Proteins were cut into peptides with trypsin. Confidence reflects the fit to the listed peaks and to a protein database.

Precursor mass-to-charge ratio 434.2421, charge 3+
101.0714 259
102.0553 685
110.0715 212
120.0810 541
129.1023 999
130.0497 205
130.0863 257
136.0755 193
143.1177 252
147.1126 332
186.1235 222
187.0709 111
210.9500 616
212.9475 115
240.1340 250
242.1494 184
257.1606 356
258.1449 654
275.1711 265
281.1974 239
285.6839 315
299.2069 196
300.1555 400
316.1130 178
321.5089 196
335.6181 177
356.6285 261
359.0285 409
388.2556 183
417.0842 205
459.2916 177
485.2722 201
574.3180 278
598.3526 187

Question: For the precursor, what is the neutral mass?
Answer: The value is 1299.704 Da, the product of (m/z − 1.00728) and 3.

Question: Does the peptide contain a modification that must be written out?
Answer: No modification to report.

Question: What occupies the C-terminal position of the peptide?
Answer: K, lysine.

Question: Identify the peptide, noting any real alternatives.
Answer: GKLEGLEDALQK, probability 99%

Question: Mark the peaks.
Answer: 129.1023 is y1-H2O, 102.0553 is Imm-E, 258.1449 is y2-NH3, 300.1555 is int(LEG), 257.1606 is y2-H2O, 147.1126 is y1, 574.3180 is y5, 275.1711 is y2, 101.0714 is Imm-Q, 130.0863 is y1-NH3, 281.1974 is b3-H2O, 186.1235 is b2, 485.2722 is b5, 299.2069 is b3, 598.3526 is b6, 388.2556 is y3, 316.1130 is int(EDA), 459.2916 is y4

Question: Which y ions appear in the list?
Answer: y1, y2, y3, y4 and y5.

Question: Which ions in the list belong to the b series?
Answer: b2, b3, b5 and b6.